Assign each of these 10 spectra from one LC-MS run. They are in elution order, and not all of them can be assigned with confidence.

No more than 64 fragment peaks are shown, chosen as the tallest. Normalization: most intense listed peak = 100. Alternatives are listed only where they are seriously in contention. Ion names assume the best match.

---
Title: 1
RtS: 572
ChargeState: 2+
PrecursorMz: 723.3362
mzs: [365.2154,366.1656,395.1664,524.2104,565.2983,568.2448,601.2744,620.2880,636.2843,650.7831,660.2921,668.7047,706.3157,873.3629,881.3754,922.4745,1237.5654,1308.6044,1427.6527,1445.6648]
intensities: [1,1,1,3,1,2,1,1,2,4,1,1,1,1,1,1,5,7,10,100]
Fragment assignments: 365.2154 y3+; 565.2983 y5+; 1237.5654 y11+; 1308.6044 y12+; 395.1664 b4+; 524.2104 b5+; 881.3754 b8+; 1445.6648 precursor+
Sequence: HAGEEKNDAEFAK
Assignment confidence: probable
Modifications: none
Intensity explained: 82%
Cleavages seen: 6 of 12
Cleavage: one end was not made by the enzyme

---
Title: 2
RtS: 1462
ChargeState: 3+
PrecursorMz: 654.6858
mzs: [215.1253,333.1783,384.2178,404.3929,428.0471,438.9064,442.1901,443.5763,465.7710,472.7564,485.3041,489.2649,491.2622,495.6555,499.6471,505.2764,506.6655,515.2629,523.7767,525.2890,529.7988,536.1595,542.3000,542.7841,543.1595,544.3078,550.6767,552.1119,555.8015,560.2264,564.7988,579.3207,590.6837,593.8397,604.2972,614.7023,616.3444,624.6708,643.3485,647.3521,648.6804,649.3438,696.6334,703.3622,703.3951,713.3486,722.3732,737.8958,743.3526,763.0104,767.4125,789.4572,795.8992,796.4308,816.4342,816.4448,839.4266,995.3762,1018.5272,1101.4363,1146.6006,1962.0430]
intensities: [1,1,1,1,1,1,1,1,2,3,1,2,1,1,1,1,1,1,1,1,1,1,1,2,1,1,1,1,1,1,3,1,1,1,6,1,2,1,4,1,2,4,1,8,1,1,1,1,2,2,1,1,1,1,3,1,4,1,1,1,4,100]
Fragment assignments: 333.1783 y3+; 489.2649 y5+; 604.2972 y6+; 703.3622 y7+; 816.4448 y8+; 1018.5272 y10+; 795.8992 y15++; 839.4266 y16++; 485.3041 b4+; 472.7564 b8++; 1146.6006 b10+; 564.7988 b10-H2O++; 648.6804 precursor-H2O+++; 1962.0430 precursor+
Sequence: K(cam)VSITKDDTTIVDGVGEK
Assignment confidence: likely
Lower-ranked matches: (cam)-KVSITKDDTTIVDGVGEK, unlikely

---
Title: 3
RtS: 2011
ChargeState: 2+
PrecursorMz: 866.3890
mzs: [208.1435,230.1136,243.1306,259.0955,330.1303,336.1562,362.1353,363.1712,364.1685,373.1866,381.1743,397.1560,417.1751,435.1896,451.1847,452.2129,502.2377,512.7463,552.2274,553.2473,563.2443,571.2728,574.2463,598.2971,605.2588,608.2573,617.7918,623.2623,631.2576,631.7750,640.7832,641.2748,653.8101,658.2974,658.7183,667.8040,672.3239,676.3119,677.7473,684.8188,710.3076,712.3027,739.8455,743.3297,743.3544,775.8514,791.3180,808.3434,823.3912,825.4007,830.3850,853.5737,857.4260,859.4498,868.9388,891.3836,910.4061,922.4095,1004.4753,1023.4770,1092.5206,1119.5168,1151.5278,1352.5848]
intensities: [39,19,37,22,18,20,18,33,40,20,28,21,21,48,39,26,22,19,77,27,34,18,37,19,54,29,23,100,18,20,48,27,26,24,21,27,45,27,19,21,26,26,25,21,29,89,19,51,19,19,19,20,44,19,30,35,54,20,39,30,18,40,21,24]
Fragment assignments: 381.1743 y3+; 452.2129 y4+; 710.3076 y6+; 823.3912 y7+; 336.1562 b3+; 451.1847 b4+; 552.2274 b5+; 623.2623 b6+; 808.3434 b8+; 1151.5278 b11+; 435.1896 y4-NH3+; 563.2443 y5-H2O+; 605.2588 b6-H2O+; 791.3180 b8-NH3+; 891.3836 b9-H2O+; 1004.4753 b10-H2O+; 230.1136 int(TAG); 330.1303 int(EEA)
Sequence: AYTDTAGQTLEEAQAY
Assignment confidence: confident
Modifications: none
Intensity explained: 34%
Cleavages seen: 10 of 15
Cleavage: one end was not made by the enzyme

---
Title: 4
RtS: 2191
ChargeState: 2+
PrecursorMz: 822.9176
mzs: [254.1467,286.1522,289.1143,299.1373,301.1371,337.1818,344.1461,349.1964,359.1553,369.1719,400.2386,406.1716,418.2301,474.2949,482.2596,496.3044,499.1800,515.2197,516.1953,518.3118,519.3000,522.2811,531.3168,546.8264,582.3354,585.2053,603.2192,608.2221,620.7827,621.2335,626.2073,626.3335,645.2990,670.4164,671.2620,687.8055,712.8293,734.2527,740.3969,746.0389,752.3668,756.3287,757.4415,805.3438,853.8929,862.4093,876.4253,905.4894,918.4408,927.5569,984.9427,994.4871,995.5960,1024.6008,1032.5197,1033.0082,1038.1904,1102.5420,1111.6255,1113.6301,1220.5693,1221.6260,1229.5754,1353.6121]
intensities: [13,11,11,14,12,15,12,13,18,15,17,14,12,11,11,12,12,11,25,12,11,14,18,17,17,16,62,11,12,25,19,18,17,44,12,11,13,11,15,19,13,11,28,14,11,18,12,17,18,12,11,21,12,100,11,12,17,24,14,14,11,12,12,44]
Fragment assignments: 474.2949 y4+; 670.4164 y6+; 757.4415 y7+; 927.5569 y9+; 1024.6008 y10+; 1111.6255 y11+; 621.2335 b6+; 516.1953 b5-H2O+; 603.2192 b6-H2O+
Sequence: ESSTESPGLSPVLDVK
Assignment confidence: probable
Modifications: none
Intensity explained: 28%
Cleavages seen: 6 of 15
Cleavage: one end was not made by the enzyme

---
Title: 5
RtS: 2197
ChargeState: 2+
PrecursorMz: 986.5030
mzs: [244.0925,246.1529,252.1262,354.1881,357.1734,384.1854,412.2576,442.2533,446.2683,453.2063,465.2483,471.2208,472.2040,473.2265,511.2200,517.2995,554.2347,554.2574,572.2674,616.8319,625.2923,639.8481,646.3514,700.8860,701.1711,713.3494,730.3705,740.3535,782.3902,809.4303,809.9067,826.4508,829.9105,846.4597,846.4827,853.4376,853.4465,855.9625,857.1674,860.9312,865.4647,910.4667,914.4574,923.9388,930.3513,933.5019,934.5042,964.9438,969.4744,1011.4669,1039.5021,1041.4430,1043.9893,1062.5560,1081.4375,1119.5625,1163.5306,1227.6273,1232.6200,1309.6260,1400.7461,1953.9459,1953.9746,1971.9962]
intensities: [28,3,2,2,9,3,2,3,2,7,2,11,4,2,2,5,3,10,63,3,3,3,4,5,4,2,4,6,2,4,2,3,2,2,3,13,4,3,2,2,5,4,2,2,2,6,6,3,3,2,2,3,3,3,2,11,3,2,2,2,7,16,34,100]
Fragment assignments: 246.1529 y2+; 446.2683 y4+; 517.2995 y5+; 646.3514 y6+; 846.4597 y8+; 933.5019 y9+; 1062.5560 y10+; 1119.5625 y11+; 616.8319 y12++; 1400.7461 y14+; 700.8860 y14++; 244.0925 b2+; 357.1734 b3+; 471.2208 b4+; 572.2674 b5+; 740.3535 b7+; 853.4376 b8+; 910.4667 b9+; 1039.5021 b10+; 730.3705 y7-NH3+; 855.9625 y17-H2O++; 453.2063 b4-H2O+; 554.2574 b5-H2O+; 1309.6260 b13-NH3+; 1971.9962 precursor+; 384.1854 int(NTPA); 934.5042 y9+ iso1
Sequence: (cam)-ADINTPALGESVTEATVAR
Assignment confidence: likely

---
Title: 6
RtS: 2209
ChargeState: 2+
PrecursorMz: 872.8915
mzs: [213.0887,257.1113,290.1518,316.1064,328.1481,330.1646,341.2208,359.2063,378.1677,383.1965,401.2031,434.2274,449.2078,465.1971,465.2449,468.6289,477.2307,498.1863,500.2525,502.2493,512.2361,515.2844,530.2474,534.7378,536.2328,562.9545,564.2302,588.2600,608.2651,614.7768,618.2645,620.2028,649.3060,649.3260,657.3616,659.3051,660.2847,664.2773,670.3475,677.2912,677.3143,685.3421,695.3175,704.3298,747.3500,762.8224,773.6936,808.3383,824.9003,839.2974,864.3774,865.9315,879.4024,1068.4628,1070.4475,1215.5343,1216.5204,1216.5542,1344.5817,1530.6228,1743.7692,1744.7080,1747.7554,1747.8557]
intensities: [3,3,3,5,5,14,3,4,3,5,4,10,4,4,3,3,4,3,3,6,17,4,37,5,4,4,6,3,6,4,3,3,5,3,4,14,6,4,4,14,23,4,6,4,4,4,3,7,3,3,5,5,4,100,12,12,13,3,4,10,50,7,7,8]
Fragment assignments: 434.2274 y4+; 808.3383 y7+; 1068.4628 y9+; 534.7378 y9++; 1215.5343 y10+; 608.2651 y10++; 1344.5817 y11+; 1530.6228 y13+; 330.1646 b3+; 401.2031 b4+; 530.2474 b5+; 677.3143 b6+; 515.2844 y5-H2O+; 664.2773 y11-NH3++; 383.1965 b4-H2O+; 512.2361 b5-H2O+; 659.3051 b6-H2O+; 502.2493 a5+; 864.3774 precursor-NH3++
Sequence: TLDAEFPYC(cam)DVETGK
Assignment confidence: confident
Modifications: carbamidomethylation on C9
Intensity explained: 52%
Cleavages seen: 7 of 14
Cleavage: one end was not made by the enzyme

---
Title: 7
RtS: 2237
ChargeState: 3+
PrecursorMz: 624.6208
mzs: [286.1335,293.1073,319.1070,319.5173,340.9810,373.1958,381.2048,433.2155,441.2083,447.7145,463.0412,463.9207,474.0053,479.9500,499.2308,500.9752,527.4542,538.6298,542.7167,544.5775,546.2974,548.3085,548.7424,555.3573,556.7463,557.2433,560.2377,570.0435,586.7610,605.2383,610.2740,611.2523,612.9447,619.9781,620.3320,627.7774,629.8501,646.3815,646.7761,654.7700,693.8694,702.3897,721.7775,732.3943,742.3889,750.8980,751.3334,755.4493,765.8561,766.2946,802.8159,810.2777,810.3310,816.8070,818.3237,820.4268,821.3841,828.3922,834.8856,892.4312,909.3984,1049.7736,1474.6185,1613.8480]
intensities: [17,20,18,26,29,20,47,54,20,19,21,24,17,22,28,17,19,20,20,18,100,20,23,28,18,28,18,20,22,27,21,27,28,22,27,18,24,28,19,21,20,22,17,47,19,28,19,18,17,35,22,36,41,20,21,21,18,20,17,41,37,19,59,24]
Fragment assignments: 433.2155 y4+; 546.2974 y5+; 732.3943 y7+; 892.4312 y8+; 810.3310 b7+; 909.3984 b8+
Sequence: TINDNDLVAC(cam)SVLSGNR and an aluminium ion in place of three protons (+23.958 Da), position not fixed by the fragments
Assignment confidence: possible

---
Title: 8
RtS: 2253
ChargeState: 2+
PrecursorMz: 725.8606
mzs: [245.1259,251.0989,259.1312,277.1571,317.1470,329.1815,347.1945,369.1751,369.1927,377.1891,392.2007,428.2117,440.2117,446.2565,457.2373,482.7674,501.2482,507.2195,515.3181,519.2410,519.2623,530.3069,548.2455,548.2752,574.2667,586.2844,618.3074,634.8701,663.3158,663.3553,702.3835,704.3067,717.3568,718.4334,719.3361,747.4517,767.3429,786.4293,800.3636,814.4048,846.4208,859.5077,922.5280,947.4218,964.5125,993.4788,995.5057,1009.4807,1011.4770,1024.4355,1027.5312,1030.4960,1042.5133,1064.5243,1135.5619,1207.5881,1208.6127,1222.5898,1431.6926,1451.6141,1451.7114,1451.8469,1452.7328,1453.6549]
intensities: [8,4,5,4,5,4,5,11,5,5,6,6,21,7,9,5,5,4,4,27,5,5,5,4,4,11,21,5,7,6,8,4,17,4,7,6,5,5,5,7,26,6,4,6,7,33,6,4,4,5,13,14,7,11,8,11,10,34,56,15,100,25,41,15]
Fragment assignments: 347.1945 y3+; 519.2410 y5+; 618.3074 y6+; 846.4208 y8+; 993.4788 y9+; 1064.5243 y10+; 1135.5619 y11+; 1222.5898 y12+; 457.2373 b5+; 719.3361 b7+; 259.1312 y2-NH3+; 329.1815 y3-H2O+; 369.1751 b4-NH3+; 440.2117 b5-NH3+; 814.4048 b8-H2O+
Sequence: QVSAAFDIVGDAEK isolated at M+1
Assignment confidence: probable
Modifications: none
Intensity explained: 30%
Cleavages seen: 9 of 13

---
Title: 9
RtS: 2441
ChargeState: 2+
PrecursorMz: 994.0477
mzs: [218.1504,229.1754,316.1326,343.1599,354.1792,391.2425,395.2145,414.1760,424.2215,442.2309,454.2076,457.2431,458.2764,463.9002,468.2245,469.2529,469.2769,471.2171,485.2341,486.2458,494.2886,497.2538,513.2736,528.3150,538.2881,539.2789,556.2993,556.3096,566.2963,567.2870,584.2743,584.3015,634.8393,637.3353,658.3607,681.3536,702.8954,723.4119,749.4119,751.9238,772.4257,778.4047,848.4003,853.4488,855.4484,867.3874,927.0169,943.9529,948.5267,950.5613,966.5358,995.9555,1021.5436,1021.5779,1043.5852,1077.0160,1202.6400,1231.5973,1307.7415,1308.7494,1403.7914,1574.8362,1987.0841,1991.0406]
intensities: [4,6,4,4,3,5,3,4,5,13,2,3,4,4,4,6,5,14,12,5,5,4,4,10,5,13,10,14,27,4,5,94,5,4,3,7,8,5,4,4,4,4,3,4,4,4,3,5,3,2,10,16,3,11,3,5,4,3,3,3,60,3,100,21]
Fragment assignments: 218.1504 y2+; 528.3150 y6+; 1021.5779 y11+; 1403.7914 y15+; 751.9238 y16++; 343.1599 b4+; 485.2341 b6+; 584.3015 b7+; 681.3536 b8+; 853.4488 b10+; 966.5358 b11+; 566.2963 b7-H2O+; 948.5267 b11-H2O+; 457.2431 a6+; 556.3096 a7+; 1987.0841 precursor+
Sequence: GLGDAAVPATIPAPVEAAPAKA
Assignment confidence: probable
Modifications: none
Intensity explained: 59%
Cleavages seen: 8 of 21
Cleavage: one end was not made by the enzyme

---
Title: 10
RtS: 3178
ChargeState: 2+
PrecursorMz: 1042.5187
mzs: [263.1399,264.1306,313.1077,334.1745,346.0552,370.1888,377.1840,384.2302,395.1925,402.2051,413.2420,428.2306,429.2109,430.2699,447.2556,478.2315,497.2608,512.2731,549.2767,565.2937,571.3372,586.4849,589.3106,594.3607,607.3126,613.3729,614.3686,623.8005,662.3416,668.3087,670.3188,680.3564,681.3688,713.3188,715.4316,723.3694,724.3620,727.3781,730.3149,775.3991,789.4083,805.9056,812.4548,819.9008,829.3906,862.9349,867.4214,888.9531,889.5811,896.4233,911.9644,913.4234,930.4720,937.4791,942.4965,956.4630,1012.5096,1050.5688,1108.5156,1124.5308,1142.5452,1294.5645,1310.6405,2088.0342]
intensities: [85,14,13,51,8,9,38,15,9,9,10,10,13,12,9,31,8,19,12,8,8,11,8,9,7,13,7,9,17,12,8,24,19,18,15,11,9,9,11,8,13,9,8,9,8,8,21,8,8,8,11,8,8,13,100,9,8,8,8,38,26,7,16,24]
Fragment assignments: 263.1399 y2+; 334.1745 y3+; 447.2556 y4+; 942.4965 y9+; 377.1840 b4+; 1142.5452 b12+; 1310.6405 b14+; 1124.5308 b12-H2O+; 395.1925 int(PAPE); 512.2731 int(PETIA)
Sequence: SAAFPGENPATVPAPETIAPF
Assignment confidence: probable
Modifications: none
Intensity explained: 39%
Cleavages seen: 6 of 20
Cleavage: one end was not made by the enzyme

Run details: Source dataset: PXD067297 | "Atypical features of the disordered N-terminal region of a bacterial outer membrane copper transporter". The sample is from Caulobacter vibrioides NA1000. Caulobacter vibrioides strains with mutated or truncated PcoB (outer membrane copper transporter) and PcoA were compared by proteomics of periplasmic/outer membrane fractions. The study asks how the PcoB N-terminal domain affects PcoA and PcoB abundance and stability. Periplasmic/OM extraction with Zwittergent, FASP digestion with trypsin or trypsin/Glu-C, nanoElute C18 column, timsTOF Pro PASEF, Mascot search. enzyme=trypsin. These spectra were measured on timsTOF Pro.